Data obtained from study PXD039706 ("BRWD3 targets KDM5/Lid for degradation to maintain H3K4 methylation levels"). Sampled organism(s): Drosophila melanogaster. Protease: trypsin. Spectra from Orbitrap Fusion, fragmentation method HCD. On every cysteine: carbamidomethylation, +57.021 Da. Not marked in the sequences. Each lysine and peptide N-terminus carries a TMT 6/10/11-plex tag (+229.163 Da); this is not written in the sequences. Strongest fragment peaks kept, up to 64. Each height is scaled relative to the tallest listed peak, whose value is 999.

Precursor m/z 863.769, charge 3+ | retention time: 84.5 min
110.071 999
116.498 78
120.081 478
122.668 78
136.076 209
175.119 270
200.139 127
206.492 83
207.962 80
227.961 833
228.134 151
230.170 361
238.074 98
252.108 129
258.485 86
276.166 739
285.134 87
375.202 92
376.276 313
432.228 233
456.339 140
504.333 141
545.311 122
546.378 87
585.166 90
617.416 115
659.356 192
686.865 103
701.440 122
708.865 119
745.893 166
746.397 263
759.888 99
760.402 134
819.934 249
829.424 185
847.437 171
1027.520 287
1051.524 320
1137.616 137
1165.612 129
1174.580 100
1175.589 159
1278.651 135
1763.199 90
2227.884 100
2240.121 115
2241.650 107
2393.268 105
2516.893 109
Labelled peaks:
175.119 y1
276.166 y2
1027.520 y9
1174.580 y10
432.228 b2
545.311 b3
659.356 b4
760.402 b5
847.437 b6
1051.524 b8
1278.651 b10
829.424 b6-H2O
200.139 int(IN-CO)
228.134 int(IN)
252.108 int(NH)
285.134 int(HF)
375.202 int(FAGV)
110.071 imm H
120.081 imm F
136.076 imm Y
230.170 whole tag
Top candidate: SDINTSFGLNHFAGVVFYDTR
Estimated probability: 0.99
Modifications: only the fixed ones | Formula: C115[13C]4H174N29[15N]O35 | Intensity explained: 56% | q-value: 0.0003 | Residues whose order the peaks leave open: S1-D2, F7-G8, L9-N10, A13-D19